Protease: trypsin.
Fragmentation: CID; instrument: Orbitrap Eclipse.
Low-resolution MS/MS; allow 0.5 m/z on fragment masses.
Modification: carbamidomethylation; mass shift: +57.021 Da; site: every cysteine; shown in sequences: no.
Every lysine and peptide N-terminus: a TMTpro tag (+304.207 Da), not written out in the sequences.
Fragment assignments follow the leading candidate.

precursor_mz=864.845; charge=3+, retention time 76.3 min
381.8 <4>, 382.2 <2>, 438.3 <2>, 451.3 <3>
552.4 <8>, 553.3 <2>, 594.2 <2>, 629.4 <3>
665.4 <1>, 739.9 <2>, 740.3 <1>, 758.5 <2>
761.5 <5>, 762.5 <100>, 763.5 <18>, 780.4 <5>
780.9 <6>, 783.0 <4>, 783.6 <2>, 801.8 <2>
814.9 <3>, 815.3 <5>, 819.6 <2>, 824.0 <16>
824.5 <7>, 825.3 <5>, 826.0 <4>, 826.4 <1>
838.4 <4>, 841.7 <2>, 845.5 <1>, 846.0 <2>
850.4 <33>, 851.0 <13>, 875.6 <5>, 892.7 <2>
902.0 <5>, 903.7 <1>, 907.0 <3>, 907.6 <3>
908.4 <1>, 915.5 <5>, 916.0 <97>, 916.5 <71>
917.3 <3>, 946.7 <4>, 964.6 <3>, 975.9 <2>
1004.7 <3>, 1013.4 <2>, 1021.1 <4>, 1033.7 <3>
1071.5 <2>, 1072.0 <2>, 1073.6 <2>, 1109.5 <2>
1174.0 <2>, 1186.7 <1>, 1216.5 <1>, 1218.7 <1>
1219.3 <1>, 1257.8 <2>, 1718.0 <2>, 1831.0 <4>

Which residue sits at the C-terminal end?
Lysine (K)

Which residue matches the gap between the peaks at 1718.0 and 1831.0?
Taking the difference yields 113.0, in agreement with leucine or isoleucine (L/I), residue mass 113.1.

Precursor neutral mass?
2591.513 Da, the result of (m/z minus 1.00728) times 3.

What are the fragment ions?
{"451.3": "y1", "552.4": "y2", "762.5": "y4", "381.8": "y4^2", "875.6": "y5", "946.7": "y6", "1033.7": "y7", "1073.6": "b7", "1257.8": "b9", "629.4": "b9^2", "780.9": "b12^2", "824.0": "b13^2", "1718.0": "b14", "1831.0": "b15", "916.0": "b15^2", "964.6": "b16^2", "1021.1": "b17^2", "814.9": "b13-H2O^2", "850.4": "b14-H2O^2", "907.0": "b15-H2O^2", "553.3": "y2 13C", "763.5": "y4 13C"}

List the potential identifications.
  LVRDDAVLASNTSAIPITK - secure, 99%

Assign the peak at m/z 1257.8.
The peak at m/z 1257.8 is b9: the first 9 residues (LVRDDAVLA), charge 1+.

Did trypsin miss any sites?
1, C-terminal to R3.

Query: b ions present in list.
b7, b9, b12, b13, b14, b15, b16 and b17.